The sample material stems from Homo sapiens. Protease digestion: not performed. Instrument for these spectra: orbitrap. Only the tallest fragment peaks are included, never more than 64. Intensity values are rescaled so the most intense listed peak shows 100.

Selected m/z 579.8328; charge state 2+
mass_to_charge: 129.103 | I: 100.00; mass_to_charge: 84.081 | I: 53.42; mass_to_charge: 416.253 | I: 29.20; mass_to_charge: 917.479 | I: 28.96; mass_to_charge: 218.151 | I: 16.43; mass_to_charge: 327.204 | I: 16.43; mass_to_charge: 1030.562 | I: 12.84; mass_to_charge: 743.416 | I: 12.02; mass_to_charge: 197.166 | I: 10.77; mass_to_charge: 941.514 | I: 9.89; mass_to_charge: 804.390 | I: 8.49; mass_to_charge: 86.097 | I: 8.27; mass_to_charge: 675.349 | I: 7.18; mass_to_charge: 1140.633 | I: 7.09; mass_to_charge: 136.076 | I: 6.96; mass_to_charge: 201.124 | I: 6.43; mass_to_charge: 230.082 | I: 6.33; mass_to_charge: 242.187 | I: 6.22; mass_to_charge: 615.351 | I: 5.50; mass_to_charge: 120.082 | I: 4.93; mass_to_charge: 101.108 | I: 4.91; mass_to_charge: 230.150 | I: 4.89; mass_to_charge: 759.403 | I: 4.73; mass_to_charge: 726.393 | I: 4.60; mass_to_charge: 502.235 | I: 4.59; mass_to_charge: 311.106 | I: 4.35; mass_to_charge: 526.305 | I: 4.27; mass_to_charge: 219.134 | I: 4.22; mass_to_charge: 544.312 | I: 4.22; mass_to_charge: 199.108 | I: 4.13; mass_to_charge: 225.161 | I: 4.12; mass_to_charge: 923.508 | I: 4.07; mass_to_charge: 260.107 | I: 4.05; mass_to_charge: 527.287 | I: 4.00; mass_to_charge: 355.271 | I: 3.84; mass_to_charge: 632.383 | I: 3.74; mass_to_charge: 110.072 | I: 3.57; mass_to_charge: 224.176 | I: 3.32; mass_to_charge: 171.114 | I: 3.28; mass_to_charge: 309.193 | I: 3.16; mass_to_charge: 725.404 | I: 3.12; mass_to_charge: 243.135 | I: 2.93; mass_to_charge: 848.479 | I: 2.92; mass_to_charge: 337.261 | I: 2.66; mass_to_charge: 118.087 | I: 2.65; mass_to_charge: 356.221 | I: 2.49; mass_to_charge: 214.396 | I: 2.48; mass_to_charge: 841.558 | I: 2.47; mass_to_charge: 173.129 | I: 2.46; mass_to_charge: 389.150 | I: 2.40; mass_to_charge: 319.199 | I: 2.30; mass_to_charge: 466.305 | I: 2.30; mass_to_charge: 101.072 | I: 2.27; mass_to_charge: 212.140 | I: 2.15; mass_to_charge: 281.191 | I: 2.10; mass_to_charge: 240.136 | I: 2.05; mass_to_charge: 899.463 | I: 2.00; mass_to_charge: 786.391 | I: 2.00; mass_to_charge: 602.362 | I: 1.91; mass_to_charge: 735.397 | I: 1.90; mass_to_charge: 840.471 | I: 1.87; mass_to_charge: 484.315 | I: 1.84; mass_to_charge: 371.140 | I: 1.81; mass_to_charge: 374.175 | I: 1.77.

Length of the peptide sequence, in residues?
Number of residues: 10.

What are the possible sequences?
KLLEMQPTKA
Match probability: 99%
Alternatives: none

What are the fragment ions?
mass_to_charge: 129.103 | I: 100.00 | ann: n/a; mass_to_charge: 84.081 | I: 53.42 | ann: Imm-K-NH3; mass_to_charge: 416.253 | I: 29.20 | ann: y4; mass_to_charge: 917.479 | I: 28.96 | ann: y8; mass_to_charge: 218.151 | I: 16.43 | ann: y2; mass_to_charge: 327.204 | I: 16.43 | ann: int. PTK; mass_to_charge: 1030.562 | I: 12.84 | ann: y9; mass_to_charge: 743.416 | I: 12.02 | ann: b6; mass_to_charge: 197.166 | I: 10.77 | ann: n/a; mass_to_charge: 941.514 | I: 9.89 | ann: b8; mass_to_charge: 804.390 | I: 8.49 | ann: y7; mass_to_charge: 86.097 | I: 8.27 | ann: Imm-L/I; mass_to_charge: 675.349 | I: 7.18 | ann: y6; mass_to_charge: 1140.633 | I: 7.09 | ann: n/a; mass_to_charge: 136.076 | I: 6.96 | ann: n/a; mass_to_charge: 201.124 | I: 6.43 | ann: y2-NH3; mass_to_charge: 230.082 | I: 6.33 | ann: n/a; mass_to_charge: 242.187 | I: 6.22 | ann: b2; mass_to_charge: 615.351 | I: 5.50 | ann: b5; mass_to_charge: 120.082 | I: 4.93 | ann: n/a; mass_to_charge: 101.108 | I: 4.91 | ann: a1; mass_to_charge: 230.150 | I: 4.89 | ann: int. TK; mass_to_charge: 759.403 | I: 4.73 | ann: n/a; mass_to_charge: 726.393 | I: 4.60 | ann: b6-NH3; mass_to_charge: 502.235 | I: 4.59 | ann: int. LEMQ; mass_to_charge: 311.106 | I: 4.35 | ann: n/a; mass_to_charge: 526.305 | I: 4.27 | ann: y5-H2O; mass_to_charge: 219.134 | I: 4.22 | ann: n/a; mass_to_charge: 544.312 | I: 4.22 | ann: y5; mass_to_charge: 199.108 | I: 4.13 | ann: int. PT; mass_to_charge: 225.161 | I: 4.12 | ann: b2-NH3; mass_to_charge: 923.508 | I: 4.07 | ann: b8-H2O; mass_to_charge: 260.107 | I: 4.05 | ann: int. MQ; mass_to_charge: 527.287 | I: 4.00 | ann: y5-NH3; mass_to_charge: 355.271 | I: 3.84 | ann: b3; mass_to_charge: 632.383 | I: 3.74 | ann: n/a; mass_to_charge: 110.072 | I: 3.57 | ann: n/a; mass_to_charge: 224.176 | I: 3.32 | ann: b2-H2O; mass_to_charge: 171.114 | I: 3.28 | ann: int. PT-CO; mass_to_charge: 309.193 | I: 3.16 | ann: int. PTK-H2O; mass_to_charge: 725.404 | I: 3.12 | ann: b6-H2O; mass_to_charge: 243.135 | I: 2.93 | ann: int. LE; mass_to_charge: 848.479 | I: 2.92 | ann: n/a; mass_to_charge: 337.261 | I: 2.66 | ann: b3-H2O; mass_to_charge: 118.087 | I: 2.65 | ann: n/a; mass_to_charge: 356.221 | I: 2.49 | ann: int. LLE; mass_to_charge: 214.396 | I: 2.48 | ann: n/a; mass_to_charge: 841.558 | I: 2.47 | ann: n/a; mass_to_charge: 173.129 | I: 2.46 | ann: n/a; mass_to_charge: 389.150 | I: 2.40 | ann: int. EMQ; mass_to_charge: 319.199 | I: 2.30 | ann: y3; mass_to_charge: 466.305 | I: 2.30 | ann: b4-H2O; mass_to_charge: 101.072 | I: 2.27 | ann: Imm-Q; mass_to_charge: 212.140 | I: 2.15 | ann: int. TK-H2O; mass_to_charge: 281.191 | I: 2.10 | ann: n/a; mass_to_charge: 240.136 | I: 2.05 | ann: n/a; mass_to_charge: 899.463 | I: 2.00 | ann: y8-H2O; mass_to_charge: 786.391 | I: 2.00 | ann: y7-H2O; mass_to_charge: 602.362 | I: 1.91 | ann: n/a; mass_to_charge: 735.397 | I: 1.90 | ann: n/a; mass_to_charge: 840.471 | I: 1.87 | ann: b7; mass_to_charge: 484.315 | I: 1.84 | ann: b4; mass_to_charge: 371.140 | I: 1.81 | ann: int. EMQ-H2O; mass_to_charge: 374.175 | I: 1.77 | ann: int. LEM.

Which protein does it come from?
Sorting nexin-19 (SNX19, Q92543), residues 773 to 782.

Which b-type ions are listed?
b2, b3, b4, b5, b6, b7 and b8.

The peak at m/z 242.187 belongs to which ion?
Ion b2 is the peak at m/z 242.187: the first 2 residues (KL), charge 1+.